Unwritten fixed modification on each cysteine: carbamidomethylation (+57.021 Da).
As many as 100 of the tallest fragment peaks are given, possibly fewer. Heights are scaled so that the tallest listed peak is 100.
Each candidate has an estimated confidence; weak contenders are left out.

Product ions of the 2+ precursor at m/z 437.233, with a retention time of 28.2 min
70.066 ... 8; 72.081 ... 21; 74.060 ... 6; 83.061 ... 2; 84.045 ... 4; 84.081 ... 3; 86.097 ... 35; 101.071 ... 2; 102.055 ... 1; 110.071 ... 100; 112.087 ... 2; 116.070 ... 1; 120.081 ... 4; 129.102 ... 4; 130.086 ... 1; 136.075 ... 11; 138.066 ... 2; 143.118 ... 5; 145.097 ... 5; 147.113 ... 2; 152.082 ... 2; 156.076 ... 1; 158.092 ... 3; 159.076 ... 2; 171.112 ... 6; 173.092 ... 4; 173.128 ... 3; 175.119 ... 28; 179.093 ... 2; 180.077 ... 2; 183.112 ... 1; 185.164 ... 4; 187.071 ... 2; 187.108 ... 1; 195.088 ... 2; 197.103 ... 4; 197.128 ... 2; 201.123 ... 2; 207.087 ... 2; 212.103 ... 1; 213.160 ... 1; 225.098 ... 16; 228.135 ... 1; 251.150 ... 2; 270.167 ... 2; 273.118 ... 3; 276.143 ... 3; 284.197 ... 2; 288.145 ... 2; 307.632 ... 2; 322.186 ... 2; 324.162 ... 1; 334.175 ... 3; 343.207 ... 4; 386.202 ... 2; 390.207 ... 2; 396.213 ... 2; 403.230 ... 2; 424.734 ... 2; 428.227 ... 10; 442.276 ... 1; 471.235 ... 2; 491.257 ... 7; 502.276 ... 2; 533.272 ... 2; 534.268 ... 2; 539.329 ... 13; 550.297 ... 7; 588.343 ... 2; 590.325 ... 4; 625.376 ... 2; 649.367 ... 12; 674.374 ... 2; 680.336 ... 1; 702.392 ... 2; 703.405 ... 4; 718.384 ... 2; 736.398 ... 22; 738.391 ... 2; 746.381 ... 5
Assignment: HSVFIDR
P(correct): 0.99
PTMs: none
Explained peaks: imm. H (110.071), imm. L/I (86.097), y1 (175.119), y6 (736.398), imm. V (72.081), b2 (225.098), y5 (649.367), parent-H2O²⁺ (428.227), y4 (550.297), a2 (197.103), imm. F (120.081), y1-NH3 (158.092), internal SVF (334.175), y2-NH3 (273.118), imm. R-NH3 (112.087), y3 (403.230), y6-H2O (718.384), b4 (471.235), b2-H2O (207.087), y3-NH3 (386.202), y4-NH3 (533.272), internal SV (187.108), b3 (324.162)

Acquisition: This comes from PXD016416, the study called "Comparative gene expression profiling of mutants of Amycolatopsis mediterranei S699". Sample origin: Amycolatopsis mediterranei S699. Sample details: material: cells. Digestion: trypsin. MS/MS acquired on Q Exactive.